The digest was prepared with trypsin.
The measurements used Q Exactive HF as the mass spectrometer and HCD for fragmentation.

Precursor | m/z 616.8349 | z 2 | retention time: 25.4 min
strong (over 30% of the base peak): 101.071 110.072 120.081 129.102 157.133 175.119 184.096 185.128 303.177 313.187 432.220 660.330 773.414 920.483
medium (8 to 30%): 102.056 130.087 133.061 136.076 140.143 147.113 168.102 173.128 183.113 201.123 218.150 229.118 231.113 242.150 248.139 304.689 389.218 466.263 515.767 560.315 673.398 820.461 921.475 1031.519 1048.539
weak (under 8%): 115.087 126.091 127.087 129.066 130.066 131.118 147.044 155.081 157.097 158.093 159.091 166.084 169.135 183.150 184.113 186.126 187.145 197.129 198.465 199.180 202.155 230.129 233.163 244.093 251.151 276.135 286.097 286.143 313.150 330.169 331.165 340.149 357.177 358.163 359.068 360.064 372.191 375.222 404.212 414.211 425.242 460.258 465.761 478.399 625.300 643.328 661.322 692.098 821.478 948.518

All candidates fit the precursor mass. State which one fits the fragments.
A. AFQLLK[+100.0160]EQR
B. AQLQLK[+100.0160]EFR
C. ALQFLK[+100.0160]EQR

Answer: C
A count of matched b and y ions gives 6 for A, 3 for B and 10 for C.

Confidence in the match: very high, 99%
Fragment matches:
| m/z | ion |
|---|---|
| 101.071 | Q immonium |
| 102.056 | E immonium |
| 120.081 | F immonium |
| 157.133 | a2 |
| 158.093 | y1-NH3 |
| 175.119 | y1 |
| 185.128 | b2 |
| 242.150 | internal LQ |
| 248.139 | internal QF-CO |
| 276.135 | internal QF |
| 303.177 | y2 |
| 313.187 | b3 |
| 340.149 | internal K[+100.0160]E-H2O |
| 358.163 | internal K[+100.0160]E |
| 389.218 | internal LQF |
| 414.211 | y3-H2O |
| 432.220 | y3 |
| 460.258 | b4 |
| 515.767 | y7-H2O²⁺ |
| 660.330 | y4 |
| 773.414 | y5 |
| 920.483 | y6 |
| 1031.519 | y7-NH3 |
| 1048.539 | y7 |